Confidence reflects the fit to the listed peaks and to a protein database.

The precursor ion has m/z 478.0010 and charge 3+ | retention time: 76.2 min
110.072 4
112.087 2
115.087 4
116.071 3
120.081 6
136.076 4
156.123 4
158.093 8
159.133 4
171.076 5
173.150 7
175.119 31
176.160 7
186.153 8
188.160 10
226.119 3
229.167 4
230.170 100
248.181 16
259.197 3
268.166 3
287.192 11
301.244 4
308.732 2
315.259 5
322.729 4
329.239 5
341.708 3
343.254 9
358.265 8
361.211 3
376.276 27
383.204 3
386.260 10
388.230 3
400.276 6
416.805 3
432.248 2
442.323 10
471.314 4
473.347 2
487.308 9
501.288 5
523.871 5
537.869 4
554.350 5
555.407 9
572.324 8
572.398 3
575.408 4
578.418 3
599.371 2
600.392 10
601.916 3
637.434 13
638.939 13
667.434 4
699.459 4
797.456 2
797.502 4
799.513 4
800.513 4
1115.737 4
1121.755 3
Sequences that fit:
- [+229.1629]-GVTLVK[+229.1629]K[+229.1629] (99%)
Mods: a TMT 6/10/11-plex tag on the N-terminus, a TMT 6/10/11-plex tag on K6 and a TMT 6/10/11-plex tag on K7 | Monoisotopic mass: 1430.9793 Da | Intensity explained: 40% | Precursor neutral mass: 1430.981 Da | Residues whose order the peaks leave open: none
Peak identities:
- 230.170: tag ion
- 259.197: a1
- 287.192: b1
- 358.265: a2
- 376.276: y1
- 386.260: b2
- 416.805: y3^2
- 473.347: y4^2
- 487.308: b3
- 523.871: y5^2
- 572.398: a4
- 600.392: b4
- 699.459: b5

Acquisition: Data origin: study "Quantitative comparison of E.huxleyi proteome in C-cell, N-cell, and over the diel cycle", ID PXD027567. In terms of species, the sample is from Emiliania huxleyi. Digestion protease: trypsin. Fragmentation: HCD; instrument: Q Exactive HF.